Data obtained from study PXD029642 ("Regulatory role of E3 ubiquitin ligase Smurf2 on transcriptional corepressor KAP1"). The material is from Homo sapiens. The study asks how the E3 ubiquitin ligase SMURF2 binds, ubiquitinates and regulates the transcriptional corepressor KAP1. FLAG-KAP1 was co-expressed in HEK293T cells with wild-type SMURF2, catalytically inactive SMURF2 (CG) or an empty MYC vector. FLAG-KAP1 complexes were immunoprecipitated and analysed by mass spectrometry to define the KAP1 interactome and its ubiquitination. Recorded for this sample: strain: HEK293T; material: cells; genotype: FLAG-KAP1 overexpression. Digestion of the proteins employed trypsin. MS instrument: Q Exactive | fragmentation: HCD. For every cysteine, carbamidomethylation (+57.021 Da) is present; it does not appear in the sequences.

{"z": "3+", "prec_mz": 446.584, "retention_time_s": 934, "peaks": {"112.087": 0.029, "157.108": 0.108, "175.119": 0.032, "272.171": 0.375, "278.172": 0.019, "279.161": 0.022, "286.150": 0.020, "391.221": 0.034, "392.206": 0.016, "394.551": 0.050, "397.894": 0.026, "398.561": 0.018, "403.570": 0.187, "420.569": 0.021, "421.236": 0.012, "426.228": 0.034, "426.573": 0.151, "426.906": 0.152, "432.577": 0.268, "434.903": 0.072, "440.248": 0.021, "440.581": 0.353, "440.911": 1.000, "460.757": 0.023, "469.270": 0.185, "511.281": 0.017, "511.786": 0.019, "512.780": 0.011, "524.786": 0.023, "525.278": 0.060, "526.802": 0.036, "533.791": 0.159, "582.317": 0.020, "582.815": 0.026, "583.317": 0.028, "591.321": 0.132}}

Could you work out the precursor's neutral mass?
Taking the proton mass 1.00728 off the m/z and then multiplying by 3 gives 1336.730 Da.

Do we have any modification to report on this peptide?
No, there is none to report.

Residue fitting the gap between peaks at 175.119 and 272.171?
Measured gap 97.052 versus residue mass 97.053: a match to proline (P).

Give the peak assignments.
[(175.119, "y1 +R"), (272.171, "y2 +P"), (279.161, "y4^2+ +RE"), (392.206, "y6^2+ +PE"), (526.802, "y8^2+ +LR"), (403.570, "y9^3+ +R"), (286.150, "b2 +ER"), (278.172, "b4^2+ +LR"), (391.221, "b6^2+ +PE"), (469.270, "b7^2+ +R"), (533.791, "b8^2+ +E"), (582.317, "b9^2+ +P"), (157.108, "y1-H2O"), (460.757, "b7-NH3^2+"), (524.786, "b8-H2O^2+"), (525.278, "b8-NH3^2+"), (440.581, "parent-H2O^3+"), (440.911, "parent-NH3^3+"), (112.087, "imm(R-NH3)"), (582.815, "b9^2+ iso1"), (583.317, "b9^2+ iso2")]

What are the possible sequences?
ERLRPEREPR (confidence 0.99)